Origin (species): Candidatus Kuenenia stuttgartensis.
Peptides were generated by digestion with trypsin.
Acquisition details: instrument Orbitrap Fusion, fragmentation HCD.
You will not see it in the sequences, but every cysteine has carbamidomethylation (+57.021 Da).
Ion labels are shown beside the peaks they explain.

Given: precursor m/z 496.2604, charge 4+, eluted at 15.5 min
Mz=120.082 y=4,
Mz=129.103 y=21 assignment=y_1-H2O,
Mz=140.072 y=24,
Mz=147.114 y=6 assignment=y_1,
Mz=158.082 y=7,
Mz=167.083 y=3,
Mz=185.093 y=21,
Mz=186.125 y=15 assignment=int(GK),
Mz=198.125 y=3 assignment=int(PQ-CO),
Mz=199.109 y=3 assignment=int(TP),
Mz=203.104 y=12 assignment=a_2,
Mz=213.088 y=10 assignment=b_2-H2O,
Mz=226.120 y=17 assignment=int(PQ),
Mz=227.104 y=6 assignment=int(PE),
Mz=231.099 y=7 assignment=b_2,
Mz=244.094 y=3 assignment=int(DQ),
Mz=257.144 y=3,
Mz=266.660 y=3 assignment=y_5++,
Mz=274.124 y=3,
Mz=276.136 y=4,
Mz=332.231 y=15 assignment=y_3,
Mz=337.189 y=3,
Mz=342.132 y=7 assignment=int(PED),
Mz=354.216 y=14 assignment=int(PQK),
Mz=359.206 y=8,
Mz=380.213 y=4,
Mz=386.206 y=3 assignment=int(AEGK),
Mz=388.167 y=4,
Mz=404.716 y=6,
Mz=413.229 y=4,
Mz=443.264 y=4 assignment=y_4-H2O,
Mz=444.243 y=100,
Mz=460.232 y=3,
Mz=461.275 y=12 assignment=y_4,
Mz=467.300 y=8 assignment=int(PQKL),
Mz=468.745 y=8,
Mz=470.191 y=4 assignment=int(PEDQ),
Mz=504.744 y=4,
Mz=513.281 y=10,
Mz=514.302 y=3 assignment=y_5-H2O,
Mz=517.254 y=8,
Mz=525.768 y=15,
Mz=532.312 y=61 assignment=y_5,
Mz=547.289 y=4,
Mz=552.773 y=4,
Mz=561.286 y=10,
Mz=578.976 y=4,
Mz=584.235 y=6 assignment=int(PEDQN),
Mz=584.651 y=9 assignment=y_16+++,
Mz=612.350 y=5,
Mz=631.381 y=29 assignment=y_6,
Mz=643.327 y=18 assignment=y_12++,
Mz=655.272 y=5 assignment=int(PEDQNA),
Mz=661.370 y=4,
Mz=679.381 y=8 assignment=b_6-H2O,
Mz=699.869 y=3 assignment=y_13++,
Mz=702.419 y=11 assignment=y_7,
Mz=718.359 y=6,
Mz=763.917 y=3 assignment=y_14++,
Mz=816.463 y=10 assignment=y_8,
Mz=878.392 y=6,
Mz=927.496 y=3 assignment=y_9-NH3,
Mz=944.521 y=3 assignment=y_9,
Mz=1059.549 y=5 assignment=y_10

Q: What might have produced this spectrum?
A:
  ETPQKLPEDQNAVAEGKK 0.99

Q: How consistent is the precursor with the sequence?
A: Computed m/z 496.2602, giving +0.4 ppm error.

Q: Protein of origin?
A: Hypothetical (Diheme) protein (KsCSTR_07910, Q1PZE8, Kuenenia stuttgartiensis), residues 45 to 62 (shared; other genes: 1).

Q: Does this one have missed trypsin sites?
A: 2 missed: after K5 and K17.